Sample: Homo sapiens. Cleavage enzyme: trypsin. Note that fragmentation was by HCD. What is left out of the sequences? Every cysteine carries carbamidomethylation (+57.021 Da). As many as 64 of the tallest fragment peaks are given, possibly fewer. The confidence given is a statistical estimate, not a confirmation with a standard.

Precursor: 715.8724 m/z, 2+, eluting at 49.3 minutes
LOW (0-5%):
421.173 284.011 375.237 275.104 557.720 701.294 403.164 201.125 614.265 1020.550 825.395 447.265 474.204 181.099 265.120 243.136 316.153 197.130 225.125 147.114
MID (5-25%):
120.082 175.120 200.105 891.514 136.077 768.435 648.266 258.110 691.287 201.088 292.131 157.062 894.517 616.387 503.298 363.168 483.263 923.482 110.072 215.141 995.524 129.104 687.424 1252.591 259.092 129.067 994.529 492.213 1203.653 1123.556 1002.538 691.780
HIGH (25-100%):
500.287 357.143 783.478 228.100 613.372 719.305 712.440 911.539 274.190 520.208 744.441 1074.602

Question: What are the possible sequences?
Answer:
1. [Acetyl]-GGAEYQAVLPEVR - 99%

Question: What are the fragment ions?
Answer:
175.120,y1 +R
274.190,y2 +V
500.287,y4 +PE
613.372,y5 +L
712.440,y6 +V
783.478,y7 +A
911.539,y8 +Q
1074.602,y9 +Y
1203.653,y10 +E
157.062,b2 +[Acetyl]-GG
228.100,b3 +A
357.143,b4 +E
520.208,b5 +Y
648.266,b6 +Q
719.305,b7 +A
483.263,y4-NH3
894.517,y8-NH3
447.265,y8-H2O++
701.294,b7-H2O
129.067,a2
200.105,a3
492.213,a5
201.088,int AE
258.110,int GAE
292.131,int YQ
363.168,int YQA
403.164,int EYQ-H2O
421.173,int EYQ
136.077,imm. Y